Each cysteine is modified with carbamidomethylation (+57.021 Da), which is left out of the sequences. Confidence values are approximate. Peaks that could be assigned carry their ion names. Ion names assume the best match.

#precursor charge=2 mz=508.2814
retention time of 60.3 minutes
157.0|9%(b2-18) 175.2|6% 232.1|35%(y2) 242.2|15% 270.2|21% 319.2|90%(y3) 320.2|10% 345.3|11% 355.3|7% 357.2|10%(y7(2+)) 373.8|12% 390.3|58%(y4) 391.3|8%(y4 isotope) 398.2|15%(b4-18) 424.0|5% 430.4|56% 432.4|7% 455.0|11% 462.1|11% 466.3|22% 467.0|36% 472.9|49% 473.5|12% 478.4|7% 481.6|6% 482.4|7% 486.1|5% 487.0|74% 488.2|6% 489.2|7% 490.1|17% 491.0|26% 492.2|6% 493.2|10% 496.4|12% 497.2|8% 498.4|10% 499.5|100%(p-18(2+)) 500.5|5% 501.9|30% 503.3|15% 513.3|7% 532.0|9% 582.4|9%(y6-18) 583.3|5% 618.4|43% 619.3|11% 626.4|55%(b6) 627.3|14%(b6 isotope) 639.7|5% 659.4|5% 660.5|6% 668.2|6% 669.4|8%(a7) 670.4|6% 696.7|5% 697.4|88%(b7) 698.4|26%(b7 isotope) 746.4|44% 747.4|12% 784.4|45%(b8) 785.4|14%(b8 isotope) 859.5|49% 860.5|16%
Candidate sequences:
1. SSQLLPASGR (0.60)
Neutral mass: 1014.548 Da

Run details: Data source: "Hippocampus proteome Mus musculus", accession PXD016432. Source organism: Mus musculus. Protease for the digest: trypsin. Acquisition details: instrument Orbitrap Fusion ETD, fragmentation CID. Low-resolution MS/MS; allow 0.5 m/z on fragment masses.